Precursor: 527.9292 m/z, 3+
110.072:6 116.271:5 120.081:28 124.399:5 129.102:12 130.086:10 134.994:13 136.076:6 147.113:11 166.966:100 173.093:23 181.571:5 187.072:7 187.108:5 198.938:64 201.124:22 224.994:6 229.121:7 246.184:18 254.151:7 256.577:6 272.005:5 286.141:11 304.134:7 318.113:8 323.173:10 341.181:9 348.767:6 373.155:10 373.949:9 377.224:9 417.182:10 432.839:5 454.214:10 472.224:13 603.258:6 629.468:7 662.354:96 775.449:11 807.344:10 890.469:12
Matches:
1) TAMSVMADLGDLMVK [0.99]
PTMs: none
Formula: C66H116N16O22S3
Theoretical neutral mass: 1580.7612 Da
Precursor mass error: +2.9 ppm
Share of listed intensity explained: 45%
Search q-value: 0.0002
From protein: 1-acyl-sn-glycerol-3-phosphate acyltransferase beta (Agpat2, Q8K3K7)
Position in protein: 148-162
Organism: Mus musculus
Precursor neutral mass: 1580.766 Da
Order not shown by the fragments: T1-A2, S4-A7, G10-L12
Peak identities: [(129.102, "y1-H2O"), (130.086, "y1-NH3"), (147.113, "y1"), (173.093, "b2"), (246.184, "y2"), (286.141, "int DLG"), (304.134, "b3"), (318.113, "int MAD"), (323.173, "y6-NH3^2"), (373.155, "b4-H2O"), (377.224, "y3"), (417.182, "int VMAD"), (472.224, "b5-H2O"), (603.258, "b6-H2O"), (662.354, "y6"), (775.449, "y7"), (807.344, "b8"), (890.469, "y8")]

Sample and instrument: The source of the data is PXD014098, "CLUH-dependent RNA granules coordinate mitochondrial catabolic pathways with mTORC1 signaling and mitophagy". This one is from Mus musculus. Sample details: material: primary hepatocytes; genotype: liver-specific Cluh knockout. Digestion protease: trypsin. Spectra were recorded on Q Exactive using HCD fragmentation.